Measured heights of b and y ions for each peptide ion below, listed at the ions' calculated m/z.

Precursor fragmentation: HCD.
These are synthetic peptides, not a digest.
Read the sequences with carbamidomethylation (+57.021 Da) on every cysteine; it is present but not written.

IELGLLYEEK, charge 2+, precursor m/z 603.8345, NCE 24
(1093.578 16) [y9+]
(964.535 88) [y8+]
(851.451 43) [y7+]
(794.429 7) [y6+]
(681.345 17) [y5+]
(639.408 2) [b6+]
(568.261 14) [y4+]
(547.292 1) [y9++]
(526.324 6) [b5+]
(482.771 11) [y8++]
(413.239 7) [b4+]
(405.198 4) [y3+]
(356.218 11) [b3+]
(276.155 3) [y2+]
(243.134 100) [b2+]
(147.113 2) [y1+]

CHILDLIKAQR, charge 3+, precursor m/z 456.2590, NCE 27
(865.460 6) [b7+]
(843.505 6) [y7+]
(752.376 35) [b6+]
(639.292 39) [b5+]
(615.394 16) [y5+]
(603.870 10) [y10++]
(535.340 65) [y9++]
(532.800 3) [b9++]
(524.265 6) [b4+]
(502.310 100) [y4+]
(478.798 32) [y8++]
(422.256 13) [y7++]
(411.181 19) [b3+]
(374.215 68) [y3+]
(364.742 42) [y6++]
(308.200 13) [y5++]
(303.178 6) [y2+]
(298.097 45) [b2+]
(251.658 29) [y4++]
(175.119 10) [y1+]

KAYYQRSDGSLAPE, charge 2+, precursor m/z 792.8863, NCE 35
(1456.670 1) [y13+]
(1385.633 2) [y12+]
(1340.659 13) [b12+]
(1269.622 5) [b11+]
(1222.570 2) [y11+]
(1156.538 3) [b10+]
(1012.485 8) [b8+]
(810.426 2) [b6+]
(670.833 5) [b12++]
(635.315 6) [b11++]
(578.773 8) [b10++]
(526.266 2) [b4+]
(506.746 2) [b8++]
(363.203 1) [b3+]
(316.150 6) [y3+]
(245.113 100) [y2+]
(200.139 2) [b2+]
(148.060 4) [y1+]

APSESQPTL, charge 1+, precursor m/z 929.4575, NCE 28
(858.420 6) [y8+]
(798.363 8) [b8+]
(761.368 1) [y7+]
(697.315 5) [b7+]
(674.336 1) [y6+]
(600.262 100) [b6+]
(545.293 2) [y5+]
(472.204 11) [b5+]
(458.261 8) [y4+]
(385.172 20) [b4+]
(330.202 39) [y3+]
(256.129 4) [b3+]
(233.150 6) [y2+]
(169.097 5) [b2+]

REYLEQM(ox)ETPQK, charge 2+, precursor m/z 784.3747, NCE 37
(1421.637 1) [b11+]
(1196.525 16) [b9+]
(1095.478 15) [b8+]
(966.435 8) [b7+]
(819.400 43) [b6+]
(691.341 49) [b5+]
(602.314 2) [y5+]
(598.766 3) [b9++]
(562.298 25) [b4+]
(483.721 10) [b7++]
(473.272 17) [y4+]
(449.214 8) [b3+]
(410.203 5) [b6++]
(372.224 100) [y3+]
(286.151 9) [b2+]
(275.171 17) [y2+]
(147.113 18) [y1+]

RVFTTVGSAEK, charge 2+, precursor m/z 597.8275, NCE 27
(1048.542 100) [b10+]
(1038.547 9) [y10+]
(939.478 6) [y9+]
(919.500 66) [b9+]
(848.462 33) [b8+]
(761.430 25) [b7+]
(704.409 39) [b6+]
(691.362 6) [y7+]
(605.341 22) [b5+]
(590.314 15) [y6+]
(524.775 3) [b10++]
(504.293 7) [b4+]
(491.246 37) [y5+]
(460.253 4) [b9++]
(434.225 15) [y4+]
(424.735 10) [b8++]
(403.245 7) [b3+]
(381.219 9) [b7++]
(352.708 6) [b6++]
(347.193 24) [y3+]
(276.155 46) [y2+]
(256.177 3) [b2+]
(147.113 83) [y1+]

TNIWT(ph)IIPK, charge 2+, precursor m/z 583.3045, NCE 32
(950.511 10) [y7+]
(837.427 24) [y6+]
(470.334 9) [y4+]
(357.250 23) [y3+]
(329.182 15) [b3+]
(244.166 93) [y2+]
(216.098 100) [b2+]
(147.113 15) [y1+]